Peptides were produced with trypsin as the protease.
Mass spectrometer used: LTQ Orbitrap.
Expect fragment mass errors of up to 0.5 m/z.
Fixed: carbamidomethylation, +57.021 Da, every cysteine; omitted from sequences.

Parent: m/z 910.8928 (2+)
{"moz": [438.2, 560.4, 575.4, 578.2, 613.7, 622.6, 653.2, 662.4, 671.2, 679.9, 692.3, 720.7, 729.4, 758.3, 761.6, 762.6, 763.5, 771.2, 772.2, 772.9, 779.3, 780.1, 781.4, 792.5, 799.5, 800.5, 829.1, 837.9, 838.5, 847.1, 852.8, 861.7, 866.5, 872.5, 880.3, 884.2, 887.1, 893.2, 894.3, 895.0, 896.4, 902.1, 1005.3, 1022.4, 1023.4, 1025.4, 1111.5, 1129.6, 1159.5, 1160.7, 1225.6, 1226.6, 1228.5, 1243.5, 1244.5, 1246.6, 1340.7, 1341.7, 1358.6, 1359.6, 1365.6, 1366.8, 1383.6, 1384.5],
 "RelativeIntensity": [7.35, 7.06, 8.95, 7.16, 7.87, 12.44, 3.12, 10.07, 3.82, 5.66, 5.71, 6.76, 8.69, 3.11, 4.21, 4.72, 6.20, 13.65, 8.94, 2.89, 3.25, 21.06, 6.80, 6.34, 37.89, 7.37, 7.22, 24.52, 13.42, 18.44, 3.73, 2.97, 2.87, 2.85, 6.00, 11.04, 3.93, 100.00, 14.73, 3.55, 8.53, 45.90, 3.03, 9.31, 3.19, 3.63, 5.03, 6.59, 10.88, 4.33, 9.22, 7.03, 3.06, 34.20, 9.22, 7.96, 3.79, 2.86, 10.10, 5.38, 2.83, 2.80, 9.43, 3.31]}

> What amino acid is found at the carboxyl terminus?
K, that is, lysine.

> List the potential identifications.
VYTVDNSQDHSHCMK (prob. 0.99)

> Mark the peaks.
y3	438.2
y4	575.4
y5	662.4
y6	799.5
y9	1129.6
y10	1243.5
y10 2+	622.6
y11	1358.6
y11 2+	679.9
y12 2+	729.4
y13 2+	780.1
b5	578.2
b6	692.3
b7	779.3
b9	1022.4
b10	1159.5
b11	1246.6
b12	1383.6
b14 2+	837.9
y7-H2O	896.4
y8-NH3	1025.4
y9-H2O	1111.5
y10-H2O	1225.6
y11-H2O	1340.7
y13-H2O 2+	771.2
b5-H2O	560.4
b11-H2O	1228.5
b12-H2O	1365.6
parent-H2O 2+	902.1
y6 13C	800.5
b9 13C	1023.4
b10 13C	1160.7
y10 13C	1244.5
y11 13C	1359.6
b12 13C	1384.5

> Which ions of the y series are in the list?
y3, y4, y5, y6, y9, y10, y11, y12 and y13.

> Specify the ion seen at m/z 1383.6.
What appears at m/z 1383.6 is b12, namely the first 12 residues (VYTVDNSQDHSH), charge 1+.

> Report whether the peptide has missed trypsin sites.
Count: 0.